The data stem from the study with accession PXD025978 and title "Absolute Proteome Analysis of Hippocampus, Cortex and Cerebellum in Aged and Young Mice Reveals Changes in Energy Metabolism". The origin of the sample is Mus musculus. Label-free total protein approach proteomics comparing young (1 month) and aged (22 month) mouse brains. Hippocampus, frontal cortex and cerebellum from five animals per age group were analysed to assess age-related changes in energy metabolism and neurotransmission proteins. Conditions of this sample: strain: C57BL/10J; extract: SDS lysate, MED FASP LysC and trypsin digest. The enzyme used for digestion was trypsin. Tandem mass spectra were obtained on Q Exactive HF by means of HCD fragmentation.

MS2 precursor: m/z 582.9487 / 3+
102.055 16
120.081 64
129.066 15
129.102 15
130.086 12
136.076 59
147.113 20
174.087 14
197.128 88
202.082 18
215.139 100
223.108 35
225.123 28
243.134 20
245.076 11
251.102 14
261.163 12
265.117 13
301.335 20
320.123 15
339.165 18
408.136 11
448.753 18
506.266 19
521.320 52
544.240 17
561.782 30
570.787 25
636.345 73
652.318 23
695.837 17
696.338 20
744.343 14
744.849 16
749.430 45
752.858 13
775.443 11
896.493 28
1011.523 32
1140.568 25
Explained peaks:
y1 +K: 147.113
y4 +ARF: 521.320
y4²⁺: 261.163
y5 +D: 636.345
y6 +L: 749.430
y7 +F: 896.493
y7²⁺: 448.753
y8 +D: 1011.523
y8²⁺: 506.266
y9 +E: 1140.568
y9²⁺: 570.787
y10²⁺ +Y: 652.318
y11²⁺ +S: 695.837
y12²⁺ +N: 752.858
b2 +EL: 243.134
y1-H2O: 129.102
y1-NH3: 130.086
y9-H2O²⁺: 561.782
y12-NH3²⁺: 744.343
b2-H2O: 225.123
b3-H2O: 339.165
a1: 102.055
a2: 215.139
internal NS-CO: 174.087
internal NS: 202.082
internal SY-CO: 223.108
internal ED: 245.076
internal SY: 251.102
internal YED: 408.136
imm F: 120.081
imm Y: 136.076
y11²⁺ iso1: 696.338
y12-NH3²⁺ iso1: 744.849
Possible sequences:
#1 ELNSYEDFLDARFK (99%)
PTMs: none | Chemical formula: C79H115N19O26 | Mass error: -1.0 ppm | Intensity explained: 84% | Taxon: Mus musculus | Order not shown by the fragments: E1-L2, A11-F13